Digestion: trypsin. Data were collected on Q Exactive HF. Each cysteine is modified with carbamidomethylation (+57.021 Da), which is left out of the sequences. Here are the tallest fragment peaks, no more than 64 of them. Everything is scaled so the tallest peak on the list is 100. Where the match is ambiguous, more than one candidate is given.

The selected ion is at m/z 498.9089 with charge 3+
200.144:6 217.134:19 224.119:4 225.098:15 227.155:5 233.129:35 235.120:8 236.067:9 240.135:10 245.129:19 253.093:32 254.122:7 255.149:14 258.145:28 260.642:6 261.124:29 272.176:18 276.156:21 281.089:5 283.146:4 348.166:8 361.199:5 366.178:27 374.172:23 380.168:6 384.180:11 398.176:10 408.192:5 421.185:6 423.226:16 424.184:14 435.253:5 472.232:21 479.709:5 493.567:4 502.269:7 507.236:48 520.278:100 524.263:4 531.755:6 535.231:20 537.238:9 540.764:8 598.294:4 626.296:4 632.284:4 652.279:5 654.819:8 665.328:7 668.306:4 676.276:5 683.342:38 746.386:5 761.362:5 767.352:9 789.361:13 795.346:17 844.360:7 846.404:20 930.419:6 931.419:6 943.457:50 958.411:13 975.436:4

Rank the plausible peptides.
WIDHPYYPFEK - 0.99

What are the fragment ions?
y2-18 at 258.145, y4^2 at 260.642, a2 at 272.176, y2 at 276.156, internal IDH at 366.178, internal PFE at 374.172, internal YPF at 408.192, y3 at 423.226, y7^2 at 472.232, y4-18 at 502.269, y4 at 520.278, y8-18^2 at 531.755, internal YPFE at 537.238, y8^2 at 540.764, y10^2 at 654.819, y5-18 at 665.328, internal PYYPF at 668.306, y5 at 683.342, y6 at 846.404, y7 at 943.457, b7 at 975.436

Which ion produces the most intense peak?
m/z 520.278, ion y4, the last 4 residues (PFEK), charge 1+.

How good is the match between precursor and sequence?
With a calculated m/z of 498.9066, the error comes to +4.6 ppm.